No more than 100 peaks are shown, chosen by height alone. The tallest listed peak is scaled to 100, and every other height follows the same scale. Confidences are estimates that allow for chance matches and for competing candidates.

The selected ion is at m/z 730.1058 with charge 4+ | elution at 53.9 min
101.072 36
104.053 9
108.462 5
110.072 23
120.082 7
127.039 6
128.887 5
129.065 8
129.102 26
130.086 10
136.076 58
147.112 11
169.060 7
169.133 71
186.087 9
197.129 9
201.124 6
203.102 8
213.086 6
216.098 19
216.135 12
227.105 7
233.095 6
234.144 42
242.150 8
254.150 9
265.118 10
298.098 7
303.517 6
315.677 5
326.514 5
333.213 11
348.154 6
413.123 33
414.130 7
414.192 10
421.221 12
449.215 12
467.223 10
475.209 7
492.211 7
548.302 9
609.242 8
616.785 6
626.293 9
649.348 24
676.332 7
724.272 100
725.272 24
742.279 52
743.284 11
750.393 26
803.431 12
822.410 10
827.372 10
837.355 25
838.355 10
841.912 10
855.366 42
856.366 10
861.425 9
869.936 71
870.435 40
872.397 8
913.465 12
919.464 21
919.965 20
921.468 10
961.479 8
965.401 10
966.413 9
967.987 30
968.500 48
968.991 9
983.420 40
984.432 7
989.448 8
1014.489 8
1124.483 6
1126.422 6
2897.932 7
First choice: ETVHC[Carbamidomethyl]DLQPVGPERGEVTYTTSQVSK 0.99
Modified residues: carbamidomethylation on C5 | Share of listed intensity explained: 78% | Organism: Homo sapiens | Observed mass: 2916.394 Da | Order not shown by the fragments: E1-H4, C5-D6, G11-T18, S22-Q23
Labelled peaks:
y1 +K: 147.11
y2 +S: 234.14
y3 +V: 333.21
y5 +SQ: 548.30
y6 +T: 649.35
y7 +T: 750.39
y8 +Y: 913.47
y16++: 869.94
y17++ +V: 919.46
y18++ +P: 967.99
b4: 467.22
b6 +C[Carbamidomethyl]D: 742.28
b7 +L: 855.37
b8 +Q: 983.42
b8++: 492.21
y1-H2O: 129.10
y1-NH3: 130.09
y2-H2O: 216.14
y16-NH3++: 861.43
b2-H2O: 213.09
b4-H2O: 449.22
b5-H2O: 609.24
b6-H2O: 724.27
b7-H2O: 837.36
b8-H2O: 965.40
a2: 203.10
a7: 827.37
internal-PV-CO: 169.13
internal-PV: 197.13
internal-TV: 201.12
internal-SQ: 216.10
internal-LQ: 242.15
internal-PVG: 254.15
internal-TY: 265.12
internal-HC[Carbamidomethyl]: 298.10
internal-HC[Carbamidomethyl]D: 413.12
immonium Q: 101.07
immonium H: 110.07
immonium Y: 136.08
internal-HC[Carbamidomethyl]D iso1: 414.13
b6-H2O iso1: 725.27
b6 iso1: 743.28
b7-H2O iso1: 838.36
b7 iso1: 856.37
y16++ iso1: 870.44
y17++ iso1: 919.97
b8-H2O iso1: 966.41

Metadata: The sample analysed here came from Homo sapiens. Recorded for this sample: strain: normal human dermal fibroblasts; material: cells; treatment: interleukin-1beta + dexamethasone; extract: cytoplasmic proteins; method: shotgun proteomics, Q Exactive. Fragment ions were generated by HCD.